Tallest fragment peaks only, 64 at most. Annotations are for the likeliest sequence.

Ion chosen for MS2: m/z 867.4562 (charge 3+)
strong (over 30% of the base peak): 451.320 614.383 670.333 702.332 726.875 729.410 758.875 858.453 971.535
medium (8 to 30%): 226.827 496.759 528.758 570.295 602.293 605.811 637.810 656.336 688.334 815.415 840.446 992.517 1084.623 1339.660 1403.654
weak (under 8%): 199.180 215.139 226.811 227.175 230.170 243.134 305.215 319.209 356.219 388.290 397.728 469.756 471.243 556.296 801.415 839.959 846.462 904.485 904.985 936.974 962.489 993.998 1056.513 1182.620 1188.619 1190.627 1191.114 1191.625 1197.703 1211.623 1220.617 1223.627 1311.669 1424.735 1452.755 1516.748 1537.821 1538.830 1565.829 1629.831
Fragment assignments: 451.320 (y1); 614.383 (y2); 729.410 (y3); 858.453 (y4); 971.535 (y5); 1084.623 (y6); 1197.703 (y7); 397.728 (b4²⁺); 471.243 (b5²⁺); 1056.513 (b6); 528.758 (b6²⁺); 602.293 (b7²⁺); 637.810 (b8²⁺); 1403.654 (b9); 702.332 (b9²⁺); 1516.748 (b10); 758.875 (b10²⁺); 1629.831 (b11); 815.415 (b11²⁺); 993.998 (b14²⁺); 840.446 (y4-H2O); 992.517 (b6-CH4SO); 1339.660 (b9-CH4SO); 1565.829 (b11-CH4SO); 199.180 (int LL-CO); 215.139 (int EL-CO); 227.175 (int LL); 243.134 (int EL); 356.219 (int ELL); 305.215 (intact tag)
Hits:
* (+304.21)-RGFEM(+15.99)DFAELLLEDYK(+304.21) [99%]
Mods: a TMTpro tag on the N-terminus, oxidation on M5 and a TMTpro tag on K16; Chemical formula: C106[13C]14H184N22[15N]4O35S; Share of listed intensity explained: 65%; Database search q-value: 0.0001; Observed mass: 2599.347 Da; Residues the ladder does not order: R1-E4

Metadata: Protein cleavage by trypsin. Recorded on Orbitrap Fusion Lumos.